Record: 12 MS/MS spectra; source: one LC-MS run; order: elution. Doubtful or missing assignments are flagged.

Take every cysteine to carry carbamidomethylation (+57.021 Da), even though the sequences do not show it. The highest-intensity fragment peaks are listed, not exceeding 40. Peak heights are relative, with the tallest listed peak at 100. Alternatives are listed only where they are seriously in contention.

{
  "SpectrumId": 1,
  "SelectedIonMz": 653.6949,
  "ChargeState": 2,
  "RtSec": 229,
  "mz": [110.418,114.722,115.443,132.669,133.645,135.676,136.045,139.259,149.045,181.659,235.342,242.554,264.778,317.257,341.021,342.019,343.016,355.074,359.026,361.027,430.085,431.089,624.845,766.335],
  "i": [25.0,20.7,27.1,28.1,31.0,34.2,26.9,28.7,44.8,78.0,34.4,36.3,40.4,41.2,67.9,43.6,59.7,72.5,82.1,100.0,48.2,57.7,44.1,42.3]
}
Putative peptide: no confident match

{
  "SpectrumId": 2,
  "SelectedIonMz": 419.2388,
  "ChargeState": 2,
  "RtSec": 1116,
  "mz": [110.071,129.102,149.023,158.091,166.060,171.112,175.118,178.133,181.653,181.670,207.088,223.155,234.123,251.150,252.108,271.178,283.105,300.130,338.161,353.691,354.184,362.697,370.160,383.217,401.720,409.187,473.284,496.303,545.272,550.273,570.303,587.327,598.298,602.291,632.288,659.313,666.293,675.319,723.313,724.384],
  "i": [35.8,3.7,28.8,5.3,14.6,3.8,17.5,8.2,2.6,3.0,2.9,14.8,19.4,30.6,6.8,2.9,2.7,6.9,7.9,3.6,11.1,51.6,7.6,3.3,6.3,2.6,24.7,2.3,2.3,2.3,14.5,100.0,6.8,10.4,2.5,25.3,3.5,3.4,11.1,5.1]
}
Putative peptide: LHNGQIR (0.90)
Mass error: +1.6 ppm | Bonds covered: 5 of 6 | From protein: 5-methyltetrahydropteroyltriglutamate--homocysteine methyltransferase (metE, P9WK07) | Taxon: Mycobacterium tuberculosis
Annotation: 110.071: imm H, 158.091: y1-NH3, 175.118: y1, 223.155: a2, 251.150: b2, 252.108: HN internal, 271.178: y2-NH3, 300.130: NGQ internal, 354.184: y6-NH3++, 362.697: y6++, 473.284: y4, 550.273: b5, 570.303: y5-NH3, 587.327: y5, 724.384: y6

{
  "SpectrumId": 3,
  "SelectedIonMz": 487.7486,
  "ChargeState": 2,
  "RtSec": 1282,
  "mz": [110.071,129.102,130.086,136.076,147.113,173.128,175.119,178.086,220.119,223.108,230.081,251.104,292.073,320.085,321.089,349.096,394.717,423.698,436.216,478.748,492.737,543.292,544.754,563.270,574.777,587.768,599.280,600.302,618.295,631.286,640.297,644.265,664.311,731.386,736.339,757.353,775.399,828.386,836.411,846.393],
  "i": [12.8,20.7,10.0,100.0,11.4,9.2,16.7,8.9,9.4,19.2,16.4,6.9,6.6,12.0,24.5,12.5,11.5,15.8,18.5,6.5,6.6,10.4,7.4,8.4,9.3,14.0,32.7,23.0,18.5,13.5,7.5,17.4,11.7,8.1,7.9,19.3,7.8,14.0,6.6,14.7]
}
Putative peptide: AERDGDLAK (0.70); alternatively anything else (0.30)
Annotation: 129.102: y1-H2O, 130.086: y1-NH3, 147.113: y1, 478.748: p-H2O++, 600.302: y6-H2O, 644.265: b6, 757.353: b7, 828.386: b8

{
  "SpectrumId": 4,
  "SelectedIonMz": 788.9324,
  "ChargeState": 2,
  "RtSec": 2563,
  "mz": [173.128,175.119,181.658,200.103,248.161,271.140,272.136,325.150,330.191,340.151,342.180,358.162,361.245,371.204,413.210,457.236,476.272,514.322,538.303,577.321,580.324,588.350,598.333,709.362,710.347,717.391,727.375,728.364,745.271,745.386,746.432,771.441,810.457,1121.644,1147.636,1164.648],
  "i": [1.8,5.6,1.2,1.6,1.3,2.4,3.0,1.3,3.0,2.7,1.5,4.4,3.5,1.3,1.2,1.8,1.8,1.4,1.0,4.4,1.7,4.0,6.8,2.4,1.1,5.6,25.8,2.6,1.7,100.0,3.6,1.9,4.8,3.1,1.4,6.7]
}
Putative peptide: no reliable match

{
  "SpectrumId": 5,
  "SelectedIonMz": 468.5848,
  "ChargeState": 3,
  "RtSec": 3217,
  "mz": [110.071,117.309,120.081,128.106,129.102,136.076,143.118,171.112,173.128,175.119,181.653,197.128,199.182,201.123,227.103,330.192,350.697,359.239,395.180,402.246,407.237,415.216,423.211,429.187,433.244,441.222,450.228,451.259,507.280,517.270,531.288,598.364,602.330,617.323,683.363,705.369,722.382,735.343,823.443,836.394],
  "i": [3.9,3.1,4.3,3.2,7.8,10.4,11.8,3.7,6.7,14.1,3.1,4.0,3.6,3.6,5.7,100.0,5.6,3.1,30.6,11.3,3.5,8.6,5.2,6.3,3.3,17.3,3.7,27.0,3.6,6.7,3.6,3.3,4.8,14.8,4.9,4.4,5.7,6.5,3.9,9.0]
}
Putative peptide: GIGYAELPASNRR (0.90)
Mass error: +0.6 ppm | Bonds covered: 5 of 12 | From protein: Probable nucleoside hydrolase IunH (Purine nucleosidase) (iunH, O50418) | Taxon: Mycobacterium tuberculosis
Annotation: 136.076: imm Y, 143.118: a2, 171.112: b2, 175.119: y1, 350.697: y6++, 407.237: y7++, 507.280: y9++, 617.323: y11++, 683.363: y6-NH3

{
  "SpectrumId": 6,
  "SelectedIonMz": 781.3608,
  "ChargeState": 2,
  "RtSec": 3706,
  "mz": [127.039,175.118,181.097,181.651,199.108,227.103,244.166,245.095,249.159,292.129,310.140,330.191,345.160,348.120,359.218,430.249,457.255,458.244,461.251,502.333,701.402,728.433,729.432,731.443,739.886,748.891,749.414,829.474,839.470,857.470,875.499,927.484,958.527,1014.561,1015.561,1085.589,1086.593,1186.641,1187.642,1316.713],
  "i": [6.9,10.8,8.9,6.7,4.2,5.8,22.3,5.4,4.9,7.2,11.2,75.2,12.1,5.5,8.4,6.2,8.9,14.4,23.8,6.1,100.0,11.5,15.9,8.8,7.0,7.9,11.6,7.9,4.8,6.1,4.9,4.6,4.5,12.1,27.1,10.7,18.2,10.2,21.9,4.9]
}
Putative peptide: no confident match

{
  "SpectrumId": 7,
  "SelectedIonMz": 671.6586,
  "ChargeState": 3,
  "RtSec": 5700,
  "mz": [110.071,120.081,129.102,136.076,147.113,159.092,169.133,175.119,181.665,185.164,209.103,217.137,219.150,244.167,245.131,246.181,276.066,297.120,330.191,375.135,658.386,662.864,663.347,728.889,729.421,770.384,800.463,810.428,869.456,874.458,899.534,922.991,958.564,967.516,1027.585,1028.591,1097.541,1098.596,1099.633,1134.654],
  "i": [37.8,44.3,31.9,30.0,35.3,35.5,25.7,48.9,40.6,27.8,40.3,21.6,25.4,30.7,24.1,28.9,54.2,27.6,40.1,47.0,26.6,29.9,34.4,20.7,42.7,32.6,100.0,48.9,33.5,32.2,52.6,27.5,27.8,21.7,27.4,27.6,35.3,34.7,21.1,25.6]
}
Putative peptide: no peptide assigned

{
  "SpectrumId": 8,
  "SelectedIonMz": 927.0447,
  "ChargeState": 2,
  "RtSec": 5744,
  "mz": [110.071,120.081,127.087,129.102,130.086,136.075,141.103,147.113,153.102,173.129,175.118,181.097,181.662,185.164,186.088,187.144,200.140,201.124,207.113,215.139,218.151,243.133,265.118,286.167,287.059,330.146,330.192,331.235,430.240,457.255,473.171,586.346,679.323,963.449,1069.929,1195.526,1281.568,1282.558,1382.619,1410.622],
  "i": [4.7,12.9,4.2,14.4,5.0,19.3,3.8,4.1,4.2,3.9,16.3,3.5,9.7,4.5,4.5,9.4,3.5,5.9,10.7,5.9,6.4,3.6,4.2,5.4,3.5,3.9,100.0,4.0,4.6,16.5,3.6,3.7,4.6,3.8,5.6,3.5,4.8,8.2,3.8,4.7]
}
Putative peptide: unidentified

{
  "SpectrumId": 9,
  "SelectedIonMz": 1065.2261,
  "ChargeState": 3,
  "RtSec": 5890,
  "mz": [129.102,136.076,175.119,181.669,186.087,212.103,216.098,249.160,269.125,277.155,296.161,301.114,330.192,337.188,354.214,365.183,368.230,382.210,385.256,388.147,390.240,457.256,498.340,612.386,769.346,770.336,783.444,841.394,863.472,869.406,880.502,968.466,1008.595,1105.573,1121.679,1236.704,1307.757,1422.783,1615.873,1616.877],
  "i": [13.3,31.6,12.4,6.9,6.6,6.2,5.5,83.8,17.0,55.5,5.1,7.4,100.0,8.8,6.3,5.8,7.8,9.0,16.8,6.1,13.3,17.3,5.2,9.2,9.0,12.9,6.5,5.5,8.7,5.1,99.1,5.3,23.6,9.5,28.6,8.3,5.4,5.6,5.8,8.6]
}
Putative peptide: unidentified
Seems to contain ions of: YIIAPNGLSQGDVVESGANADIKPGNNLPLR/3 at m/z 1064.89, with 175.119: y1, 277.155: b2, 385.256: y3, 390.240: b3, 498.340: y4, 612.386: y5, 783.444: y7, 880.502: y8, 1008.595: y9, 1121.679: y10, 1236.704: y11

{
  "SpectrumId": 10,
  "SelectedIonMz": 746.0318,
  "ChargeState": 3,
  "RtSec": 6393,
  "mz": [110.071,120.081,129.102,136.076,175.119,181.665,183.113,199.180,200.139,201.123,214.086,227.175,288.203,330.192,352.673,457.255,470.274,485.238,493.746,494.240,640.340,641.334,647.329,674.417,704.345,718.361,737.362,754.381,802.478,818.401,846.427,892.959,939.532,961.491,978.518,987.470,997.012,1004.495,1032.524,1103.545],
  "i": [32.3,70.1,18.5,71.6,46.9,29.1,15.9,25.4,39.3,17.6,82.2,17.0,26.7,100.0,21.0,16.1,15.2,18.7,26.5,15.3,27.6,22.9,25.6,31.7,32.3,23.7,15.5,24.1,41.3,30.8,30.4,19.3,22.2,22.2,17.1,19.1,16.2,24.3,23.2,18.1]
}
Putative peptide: unassigned

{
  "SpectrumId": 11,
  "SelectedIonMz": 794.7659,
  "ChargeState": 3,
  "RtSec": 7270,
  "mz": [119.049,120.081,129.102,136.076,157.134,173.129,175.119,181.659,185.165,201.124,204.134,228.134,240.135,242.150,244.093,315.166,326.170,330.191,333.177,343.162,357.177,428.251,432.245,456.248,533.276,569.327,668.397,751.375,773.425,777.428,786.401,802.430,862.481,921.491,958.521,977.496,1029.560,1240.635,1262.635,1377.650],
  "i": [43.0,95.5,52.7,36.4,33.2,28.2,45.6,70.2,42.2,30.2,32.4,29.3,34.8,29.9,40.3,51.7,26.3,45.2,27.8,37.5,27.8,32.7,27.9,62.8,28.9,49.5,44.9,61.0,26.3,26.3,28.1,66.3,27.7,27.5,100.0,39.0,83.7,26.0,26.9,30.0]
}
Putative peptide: AGDVLIVIGTEDGIAGVEQIVEKG (0.99)
Mass error: +2.9 ppm | Bonds covered: 12 of 23 | From protein: Conserved protein (Rv3237c, O05882) | Taxon: Mycobacterium tuberculosis
Annotation: 204.134: y2, 228.134: AGV internal, 242.150: GIA internal, 244.093: b3, 315.166: y3-H2O, 333.177: y3, 343.162: b4, 357.177: VEQ internal, 428.251: a5, 432.245: y4, 456.248: b5, 569.327: b6, 668.397: b7, 802.430: y7, 958.521: y9, 1029.560: y10, 1240.635: b13

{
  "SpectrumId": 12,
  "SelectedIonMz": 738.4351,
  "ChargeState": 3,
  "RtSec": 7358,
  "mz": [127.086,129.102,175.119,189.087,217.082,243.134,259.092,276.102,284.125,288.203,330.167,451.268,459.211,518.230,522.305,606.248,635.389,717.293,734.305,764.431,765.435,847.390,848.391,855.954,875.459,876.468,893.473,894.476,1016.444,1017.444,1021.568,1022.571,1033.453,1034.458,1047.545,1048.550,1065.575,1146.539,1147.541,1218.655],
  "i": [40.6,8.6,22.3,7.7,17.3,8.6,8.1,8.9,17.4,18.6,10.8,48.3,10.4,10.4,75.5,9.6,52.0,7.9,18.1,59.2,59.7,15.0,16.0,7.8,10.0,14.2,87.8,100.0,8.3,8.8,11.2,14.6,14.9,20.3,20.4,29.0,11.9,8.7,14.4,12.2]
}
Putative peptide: unknown

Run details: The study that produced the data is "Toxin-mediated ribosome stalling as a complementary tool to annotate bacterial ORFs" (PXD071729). Derived from Mycobacterium tuberculosis H37Rv. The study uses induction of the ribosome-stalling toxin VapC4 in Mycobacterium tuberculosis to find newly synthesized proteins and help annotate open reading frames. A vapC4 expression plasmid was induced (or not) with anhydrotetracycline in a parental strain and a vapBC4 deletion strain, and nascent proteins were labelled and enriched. Proteolysis was carried out with trypsin. These spectra were measured on Orbitrap Eclipse.